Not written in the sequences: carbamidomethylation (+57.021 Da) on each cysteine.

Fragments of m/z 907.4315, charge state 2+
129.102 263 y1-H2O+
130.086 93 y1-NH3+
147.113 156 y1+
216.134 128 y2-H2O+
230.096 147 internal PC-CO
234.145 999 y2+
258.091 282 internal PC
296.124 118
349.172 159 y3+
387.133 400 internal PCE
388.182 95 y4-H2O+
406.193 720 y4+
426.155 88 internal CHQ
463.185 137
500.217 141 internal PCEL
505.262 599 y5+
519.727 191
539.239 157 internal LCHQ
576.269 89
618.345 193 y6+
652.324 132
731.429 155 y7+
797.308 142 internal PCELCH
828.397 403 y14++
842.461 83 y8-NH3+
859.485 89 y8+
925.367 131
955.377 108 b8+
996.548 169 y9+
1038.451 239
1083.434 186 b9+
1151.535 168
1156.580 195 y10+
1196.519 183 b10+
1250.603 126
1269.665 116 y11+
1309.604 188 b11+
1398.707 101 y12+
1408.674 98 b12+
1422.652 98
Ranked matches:
#1 ASPCELCHQLIVGN[+0.9840]SK | secure, 99%
PTMs: deamidation on N14 | Calculated mass: 1812.8499 Da | Precursor error: -0.8 ppm | Explained intensity: 83% | Bonds covered: 13 of 15 | Protein's organism: Homo sapiens | Stretches of unproven order: A1-S2, P3-C4

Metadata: The specimen is from Homo sapiens. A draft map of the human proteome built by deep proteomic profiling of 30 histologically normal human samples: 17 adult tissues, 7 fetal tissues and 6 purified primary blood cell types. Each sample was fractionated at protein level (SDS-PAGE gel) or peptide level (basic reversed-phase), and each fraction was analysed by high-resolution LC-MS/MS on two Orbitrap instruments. Recorded for this sample: clinical group: histologically normal; time: adult; material: retina; extract: basic reversed-phase peptide fractionation; method: basic reversed-phase fractionation, LTQ Orbitrap Elite; fraction: 10. For digestion, trypsin was used. Which fragmentation method? HCD.